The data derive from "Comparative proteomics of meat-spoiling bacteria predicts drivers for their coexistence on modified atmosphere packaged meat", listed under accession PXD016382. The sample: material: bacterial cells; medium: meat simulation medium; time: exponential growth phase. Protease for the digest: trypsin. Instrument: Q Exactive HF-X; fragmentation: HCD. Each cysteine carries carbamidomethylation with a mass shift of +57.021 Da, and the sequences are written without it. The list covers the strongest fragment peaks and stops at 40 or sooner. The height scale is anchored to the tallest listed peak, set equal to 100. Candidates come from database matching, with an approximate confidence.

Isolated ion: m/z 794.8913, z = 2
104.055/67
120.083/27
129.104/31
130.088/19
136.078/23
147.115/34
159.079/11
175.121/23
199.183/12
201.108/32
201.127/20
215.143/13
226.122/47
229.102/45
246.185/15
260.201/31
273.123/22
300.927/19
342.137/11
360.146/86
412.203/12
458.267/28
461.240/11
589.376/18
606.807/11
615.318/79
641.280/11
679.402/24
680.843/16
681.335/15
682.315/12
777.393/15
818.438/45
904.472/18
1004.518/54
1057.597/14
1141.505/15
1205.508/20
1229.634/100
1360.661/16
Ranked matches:
  MPMPQWGGDLSELK, probability 90%
Monoisotopic mass: 1587.7425 Da
Error: +16.0 ppm
Explained intensity: 69%
Cleavages seen: 6 of 13
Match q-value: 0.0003
From protein: Fe-S cluster assembly protein SufB (sufB, A0A1D2KL64)
Position in protein: 61-74
Species: Brochothrix thermosphacta
Observed mass: 1587.768 Da
Stretches of unproven order: M1-P2, P4-Q5, G7-E12
What each peak is:
mz,ion
104.055,immonium M
129.104,y1-H2O
130.088,y1-NH3
147.115,y1
201.108,a2
201.127,int LS
226.122,int PQ
229.102,b2
260.201,y2
342.137,b3-H2O
360.146,b3
412.203,int PQW
458.267,y4-H2O
606.807,y11-NH3++
615.318,y11++
641.280,int PQWGGD
680.843,y12++
818.438,y8
1004.518,y9
1229.634,y11